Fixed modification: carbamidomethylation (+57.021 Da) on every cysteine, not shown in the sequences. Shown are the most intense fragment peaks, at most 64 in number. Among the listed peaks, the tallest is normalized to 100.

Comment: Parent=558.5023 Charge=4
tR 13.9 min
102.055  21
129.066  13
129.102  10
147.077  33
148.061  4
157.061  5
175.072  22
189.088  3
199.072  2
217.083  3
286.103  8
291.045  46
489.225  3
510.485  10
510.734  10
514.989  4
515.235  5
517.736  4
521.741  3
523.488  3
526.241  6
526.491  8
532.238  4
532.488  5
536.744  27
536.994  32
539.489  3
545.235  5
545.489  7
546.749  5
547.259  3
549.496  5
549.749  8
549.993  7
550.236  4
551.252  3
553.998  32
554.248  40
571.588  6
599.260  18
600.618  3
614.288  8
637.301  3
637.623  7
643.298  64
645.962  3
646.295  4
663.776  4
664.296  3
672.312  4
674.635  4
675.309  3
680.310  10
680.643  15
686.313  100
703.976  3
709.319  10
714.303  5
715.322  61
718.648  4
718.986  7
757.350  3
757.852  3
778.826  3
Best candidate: SSESKRETEYGPCRREME
Chance of being right: 99%
PTMs: only the fixed ones
Theoretical neutral mass: 2229.9743 Da
Share of listed intensity explained: 67%
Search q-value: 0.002
Source protein: Insulin-like growth factor-binding protein 3 (IGFBP3, P17936)
Residues: 201-218
Neutral mass: 2229.980 Da
Order taken from the database: Y10-G11, P12-M17
Assignments: 102.055 immonium E, 147.077 a2, 148.061 y1, 157.061 b2-H2O, 175.072 b2, 189.088 internal SE-CO, 199.072 internal SE-H2O, 217.083 internal SE, 286.103 b3-H2O, 489.225 y7++, 514.989 y16++++, 515.235 y16++++ 13C, 517.736 b9++, 536.744 y17++++, 536.994 y17++++ 13C, 553.998 precursor-H2O++++, 554.248 precursor-NH3++++, 571.588 y13+++, 599.260 y9++, 614.288 y14+++, 643.298 y15+++, 663.776 y10++, 686.313 y16+++, 714.303 y11++, 715.322 y17+++, 778.826 y12++

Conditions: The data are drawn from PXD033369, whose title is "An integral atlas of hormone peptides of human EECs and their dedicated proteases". organism=Homo sapiens. Human ileum-derived organoids with doxycycline-inducible NEUROG3 were differentiated into enteroendocrine cells to study prohormone processing. CRISPR-Cas9 knockouts of hormone-processing proteases (PCSK1, PCSK2, PCSK1/PCSK2, CPE, CPB1 and others) were compared with parental and wild-type sibling clones by peptidomics of intracellular lysates and stimulated secretomes, in technical triplicates. The sample: genotype: wild type. The analysis was done without digesting the sample with a protease. The instrument used was Orbitrap Exploris 480.